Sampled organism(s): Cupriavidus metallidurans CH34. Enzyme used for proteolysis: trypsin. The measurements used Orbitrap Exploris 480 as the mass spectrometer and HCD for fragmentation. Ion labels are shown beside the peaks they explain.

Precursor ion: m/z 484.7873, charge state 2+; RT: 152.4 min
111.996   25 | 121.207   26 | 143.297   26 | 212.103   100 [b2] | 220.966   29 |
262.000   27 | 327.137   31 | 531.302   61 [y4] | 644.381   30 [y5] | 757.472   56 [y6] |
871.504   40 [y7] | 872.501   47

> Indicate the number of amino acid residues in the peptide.
It contains 8 residues.

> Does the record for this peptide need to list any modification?
Modifications to report: none.

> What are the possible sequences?
1. PNLIAWVR, 0.99

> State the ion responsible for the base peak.
The ion b2 accounts for m/z 212.103: the first 2 residues (PN), charge 1+.

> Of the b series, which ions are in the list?
b2.

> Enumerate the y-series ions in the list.
y4, y5, y6 and y7.

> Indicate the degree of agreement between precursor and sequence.
Calc. m/z 484.7874, error -0.3 ppm.